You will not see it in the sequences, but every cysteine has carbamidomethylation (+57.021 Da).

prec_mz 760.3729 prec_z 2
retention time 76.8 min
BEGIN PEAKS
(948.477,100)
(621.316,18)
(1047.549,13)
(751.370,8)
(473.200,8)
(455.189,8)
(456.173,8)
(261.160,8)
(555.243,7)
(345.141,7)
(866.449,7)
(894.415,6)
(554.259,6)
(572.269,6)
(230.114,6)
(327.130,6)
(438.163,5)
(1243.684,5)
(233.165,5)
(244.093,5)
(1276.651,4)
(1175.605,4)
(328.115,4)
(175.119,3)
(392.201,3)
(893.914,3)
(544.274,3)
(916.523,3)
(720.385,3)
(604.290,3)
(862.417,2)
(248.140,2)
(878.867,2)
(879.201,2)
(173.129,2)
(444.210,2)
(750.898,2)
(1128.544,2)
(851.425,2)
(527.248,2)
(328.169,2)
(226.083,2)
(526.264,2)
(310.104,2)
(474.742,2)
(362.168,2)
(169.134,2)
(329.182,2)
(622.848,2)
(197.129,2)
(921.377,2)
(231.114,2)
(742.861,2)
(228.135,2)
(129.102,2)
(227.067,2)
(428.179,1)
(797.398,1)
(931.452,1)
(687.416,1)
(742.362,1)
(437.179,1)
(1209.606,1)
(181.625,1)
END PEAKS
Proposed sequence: QDTQVPMVPYWR
Probability correct: 99%
Competing matches: -
Formula: C69H102N18O19S | Calculated mass: 1518.7289 Da | Precursor mass error: +1.5 ppm | Intensity explained: 75% | Bond coverage: 8 of 11 | Residues whose order the peaks leave open: Q1-D2, P9-W11
Assignments:
948.48: y(7)
621.32: y(4)
1047.55: y(8)
751.37: precursor-18^2
473.20: b(4)
455.19: b(4)-18
456.17: b(4)-17
555.24: b(5)-17
345.14: b(3)
554.26: b(5)-18
572.27: b(5)
230.11: int TQ
327.13: b(3)-18
244.09: b(2)
1276.65: y(10)
1175.61: y(9)
328.12: b(3)-17
175.12: y(1)
544.27: a(5)
720.39: y(5)
604.29: y(4)-17
444.21: int DTQV
851.43: y(6)
328.17: int VPM
226.08: b(2)-18
474.74: y(7)^2
169.13: int VP-28
329.18: int TQV
197.13: int VP
231.11: int MV
228.14: int QV
227.07: b(2)-17
931.45: y(7)-17

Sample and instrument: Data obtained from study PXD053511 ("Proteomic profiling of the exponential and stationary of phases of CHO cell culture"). The sample derives from Cricetulus griseus. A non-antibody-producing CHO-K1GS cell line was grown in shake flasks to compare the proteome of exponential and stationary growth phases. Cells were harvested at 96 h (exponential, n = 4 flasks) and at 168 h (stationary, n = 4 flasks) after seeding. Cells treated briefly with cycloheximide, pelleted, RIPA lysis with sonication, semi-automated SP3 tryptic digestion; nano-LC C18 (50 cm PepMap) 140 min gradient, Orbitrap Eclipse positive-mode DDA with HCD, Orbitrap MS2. Sample details: strain: CHO-K1GS (non-antibody producing); material: cell pellet; medium: CD FortiCHO with 4 mM L-glutamine; treatment: cycloheximide before harvest; dose: 100 µg/ml for 5 min; time: 96 h (exponential phase). For digestion, trypsin was used. Instrument: Orbitrap Eclipse (fragmentation by HCD).